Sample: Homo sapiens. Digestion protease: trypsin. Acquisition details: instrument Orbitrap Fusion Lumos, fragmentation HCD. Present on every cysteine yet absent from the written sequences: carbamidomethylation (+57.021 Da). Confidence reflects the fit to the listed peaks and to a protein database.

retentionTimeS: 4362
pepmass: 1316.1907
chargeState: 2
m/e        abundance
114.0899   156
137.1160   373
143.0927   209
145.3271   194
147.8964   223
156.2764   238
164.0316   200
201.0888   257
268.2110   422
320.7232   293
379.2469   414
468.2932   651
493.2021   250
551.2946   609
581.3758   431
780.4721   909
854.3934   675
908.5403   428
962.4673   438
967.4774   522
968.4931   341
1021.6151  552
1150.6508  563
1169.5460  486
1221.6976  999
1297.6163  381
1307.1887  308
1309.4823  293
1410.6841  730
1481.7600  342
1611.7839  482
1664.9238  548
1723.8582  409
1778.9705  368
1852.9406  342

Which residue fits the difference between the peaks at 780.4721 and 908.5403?
The two peaks differ by 128.0682; this matches glutamine (Q), residue mass 128.0586.

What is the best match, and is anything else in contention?
K(+8)LEGDSTDLSDQIAELQAQIAELK(+8) (confidence 99%)

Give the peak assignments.
137.1160 = y1-H2O | 201.0888 = int AE | 268.2110 = y2 | 379.2469 = b3 | 468.2932 = y4 | 551.2946 = b5 | 581.3758 = y5 | 780.4721 = y7 | 854.3934 = b8 | 908.5403 = y8 | 967.4774 = b9 | 1021.6151 = y9 | 1150.6508 = y10 | 1169.5460 = b11 | 1221.6976 = y11 | 1297.6163 = b12 | 1307.1887 = prec-H2O++ | 1410.6841 = b13 | 1664.9238 = y15 | 1723.8582 = b16